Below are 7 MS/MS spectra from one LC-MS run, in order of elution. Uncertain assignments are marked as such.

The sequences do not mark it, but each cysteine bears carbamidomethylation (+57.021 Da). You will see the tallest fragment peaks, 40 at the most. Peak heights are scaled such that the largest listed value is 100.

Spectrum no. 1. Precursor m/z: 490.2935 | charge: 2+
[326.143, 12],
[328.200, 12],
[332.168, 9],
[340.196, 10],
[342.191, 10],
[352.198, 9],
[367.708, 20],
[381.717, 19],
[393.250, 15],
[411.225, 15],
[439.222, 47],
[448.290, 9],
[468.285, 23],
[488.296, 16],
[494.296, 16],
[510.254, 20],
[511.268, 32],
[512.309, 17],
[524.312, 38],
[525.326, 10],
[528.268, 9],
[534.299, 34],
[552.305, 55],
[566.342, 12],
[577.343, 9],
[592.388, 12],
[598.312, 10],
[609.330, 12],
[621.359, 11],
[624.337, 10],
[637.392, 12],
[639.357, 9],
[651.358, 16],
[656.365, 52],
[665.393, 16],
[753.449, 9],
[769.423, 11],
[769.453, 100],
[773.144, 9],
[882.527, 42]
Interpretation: PIISTHLAK (confidence 95%)
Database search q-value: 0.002
Fragment annotation: 326.143 -> STH internal, 393.250 -> b_4-H2O, 439.222 -> ISTH internal, 468.285 -> y_4, 494.296 -> b_5-H2O, 512.309 -> b_5, 552.305 -> y_5-NH3, 639.357 -> y_6-NH3, 656.365 -> y_6, 769.453 -> y_7, 882.527 -> y_8

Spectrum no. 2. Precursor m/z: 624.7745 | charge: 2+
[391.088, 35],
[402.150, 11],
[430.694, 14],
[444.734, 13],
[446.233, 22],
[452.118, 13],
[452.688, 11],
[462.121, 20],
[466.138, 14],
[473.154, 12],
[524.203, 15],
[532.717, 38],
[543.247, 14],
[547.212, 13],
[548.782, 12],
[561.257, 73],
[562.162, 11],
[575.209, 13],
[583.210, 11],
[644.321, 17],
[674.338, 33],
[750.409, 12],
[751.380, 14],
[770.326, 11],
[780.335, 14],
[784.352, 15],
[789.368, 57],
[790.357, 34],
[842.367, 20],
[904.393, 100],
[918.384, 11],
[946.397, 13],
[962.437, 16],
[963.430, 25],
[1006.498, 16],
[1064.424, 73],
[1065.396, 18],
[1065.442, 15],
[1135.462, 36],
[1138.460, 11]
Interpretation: LACDDLDEAAR (confidence 99%)
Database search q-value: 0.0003
Fragment annotation: 391.088 -> CDD internal, 446.233 -> y_4, 524.203 -> y_9-NH3^2, 532.717 -> y_9^2, 543.247 -> y_5-H2O, 547.212 -> a_5, 561.257 -> y_5, 575.209 -> b_5, 674.338 -> y_6, 789.368 -> y_7, 904.393 -> y_8, 1064.424 -> y_9, 1135.462 -> y_10

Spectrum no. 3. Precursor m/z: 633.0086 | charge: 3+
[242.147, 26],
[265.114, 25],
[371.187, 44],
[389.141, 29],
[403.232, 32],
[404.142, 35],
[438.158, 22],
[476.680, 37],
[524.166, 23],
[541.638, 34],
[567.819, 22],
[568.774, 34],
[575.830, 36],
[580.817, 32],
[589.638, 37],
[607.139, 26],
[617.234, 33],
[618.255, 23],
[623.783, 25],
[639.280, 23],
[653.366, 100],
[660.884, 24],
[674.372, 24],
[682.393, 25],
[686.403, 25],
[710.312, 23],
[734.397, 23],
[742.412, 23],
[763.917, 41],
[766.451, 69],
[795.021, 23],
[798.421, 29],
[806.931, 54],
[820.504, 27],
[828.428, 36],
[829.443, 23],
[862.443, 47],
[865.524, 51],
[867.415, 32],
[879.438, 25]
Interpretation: LQEYNVGGK(+43.01)VIHLVER (confidence 85%)
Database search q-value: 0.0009
Fragment annotation: 242.147 -> b_2, 371.187 -> b_3, 403.232 -> y_3, 575.830 -> y_10^2, 653.366 -> y_5, 682.393 -> y_12^2, 763.917 -> y_13^2, 766.451 -> y_6, 828.428 -> y_14^2, 865.524 -> y_7

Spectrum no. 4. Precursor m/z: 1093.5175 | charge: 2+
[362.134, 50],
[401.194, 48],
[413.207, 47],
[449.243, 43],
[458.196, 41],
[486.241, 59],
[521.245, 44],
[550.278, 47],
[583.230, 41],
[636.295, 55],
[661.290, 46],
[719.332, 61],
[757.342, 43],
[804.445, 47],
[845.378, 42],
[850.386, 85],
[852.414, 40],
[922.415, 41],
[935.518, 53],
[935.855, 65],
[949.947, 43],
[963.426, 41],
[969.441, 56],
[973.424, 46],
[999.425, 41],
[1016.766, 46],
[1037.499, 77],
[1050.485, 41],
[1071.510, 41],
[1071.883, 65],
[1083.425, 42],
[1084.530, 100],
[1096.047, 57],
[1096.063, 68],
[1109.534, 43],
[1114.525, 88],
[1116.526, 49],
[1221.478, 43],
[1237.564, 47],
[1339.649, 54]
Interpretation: no peptide assigned

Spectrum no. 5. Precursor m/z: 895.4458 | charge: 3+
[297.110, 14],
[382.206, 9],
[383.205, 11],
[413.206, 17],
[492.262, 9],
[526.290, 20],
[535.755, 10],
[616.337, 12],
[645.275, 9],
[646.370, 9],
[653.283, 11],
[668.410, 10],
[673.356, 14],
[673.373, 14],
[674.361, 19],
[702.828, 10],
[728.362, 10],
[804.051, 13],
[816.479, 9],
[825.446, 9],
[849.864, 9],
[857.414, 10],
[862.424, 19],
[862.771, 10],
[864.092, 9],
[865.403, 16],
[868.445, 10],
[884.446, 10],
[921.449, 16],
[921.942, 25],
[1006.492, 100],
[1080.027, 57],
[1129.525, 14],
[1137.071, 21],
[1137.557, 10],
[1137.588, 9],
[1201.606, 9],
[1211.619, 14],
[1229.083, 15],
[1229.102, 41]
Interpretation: VQGQLFGILTTAAQEGGHN(+0.98)DGVETIK (confidence 70%); VQGQLFGILTTAAQ(+0.98)EGGHNDGVETIK (confidence 5%)
The fragments leave the site open.
Fragment annotation (best match): 413.206 -> b_4, 526.290 -> b_5, 535.755 -> y_10^2, 646.370 -> y_6, 673.373 -> b_6, 825.446 -> b_8-H2O, 862.424 -> y_25^3, 921.449 -> y_18^2, 921.942 -> y_18^2 M+1, 1006.492 -> y_20^2, 1080.027 -> y_21^2, 1229.102 -> y_24^2

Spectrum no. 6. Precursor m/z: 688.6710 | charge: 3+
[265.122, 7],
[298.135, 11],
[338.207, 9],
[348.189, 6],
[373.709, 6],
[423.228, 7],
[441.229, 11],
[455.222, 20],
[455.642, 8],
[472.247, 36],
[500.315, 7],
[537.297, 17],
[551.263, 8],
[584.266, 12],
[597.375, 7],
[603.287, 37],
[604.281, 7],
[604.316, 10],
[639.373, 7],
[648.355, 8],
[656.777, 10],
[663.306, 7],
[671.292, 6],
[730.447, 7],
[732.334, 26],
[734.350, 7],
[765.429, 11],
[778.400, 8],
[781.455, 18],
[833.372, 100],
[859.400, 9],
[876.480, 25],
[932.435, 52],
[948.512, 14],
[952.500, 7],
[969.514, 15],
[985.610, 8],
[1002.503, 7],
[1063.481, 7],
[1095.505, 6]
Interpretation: QAIQILGGMGYVTEMPAER (confidence 90%)
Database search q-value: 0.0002
Fragment annotation: 298.135 -> PAE internal, 423.228 -> b_4-H2O, 455.222 -> y_4-NH3, 472.247 -> y_4, 537.297 -> b_5-NH3, 603.287 -> y_5, 732.334 -> y_6, 781.455 -> b_8, 833.372 -> y_7, 932.435 -> y_8, 952.500 -> b_10-NH3, 969.514 -> b_10, 1095.505 -> y_9

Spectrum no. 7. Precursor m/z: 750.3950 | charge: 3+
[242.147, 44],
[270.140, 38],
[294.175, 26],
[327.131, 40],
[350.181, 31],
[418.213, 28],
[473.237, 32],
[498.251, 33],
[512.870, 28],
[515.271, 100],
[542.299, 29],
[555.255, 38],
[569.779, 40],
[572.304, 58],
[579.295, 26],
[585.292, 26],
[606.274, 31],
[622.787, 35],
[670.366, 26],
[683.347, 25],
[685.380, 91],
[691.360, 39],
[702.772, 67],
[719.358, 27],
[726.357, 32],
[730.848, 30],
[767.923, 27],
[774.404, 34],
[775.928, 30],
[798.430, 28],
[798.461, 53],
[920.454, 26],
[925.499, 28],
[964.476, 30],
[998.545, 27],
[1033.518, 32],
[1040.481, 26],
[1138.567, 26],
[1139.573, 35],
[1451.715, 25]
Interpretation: TSVQVPSPAN(+0.98)GVIEALLVPDGGK (confidence 85%)
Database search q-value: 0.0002
Fragment annotation: 270.140 -> b_3-H2O, 473.237 -> y_5, 498.251 -> b_5-NH3, 515.271 -> b_5, 572.304 -> y_6, 685.380 -> y_7, 775.928 -> y_16^2, 798.461 -> y_8, 964.476 -> b_10-H2O, 998.545 -> y_10, 1138.567 -> b_12, 1139.573 -> b_12 M+1, 1451.715 -> b_15

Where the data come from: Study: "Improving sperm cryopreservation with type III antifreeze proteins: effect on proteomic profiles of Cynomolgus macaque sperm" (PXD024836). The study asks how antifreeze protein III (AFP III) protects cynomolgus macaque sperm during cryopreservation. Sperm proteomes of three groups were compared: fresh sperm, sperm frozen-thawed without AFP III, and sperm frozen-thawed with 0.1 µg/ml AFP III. Experimental condition: organism: Macaca fascicularis; material: sperm. The digesting enzyme was trypsin. Run on timsTOF Pro.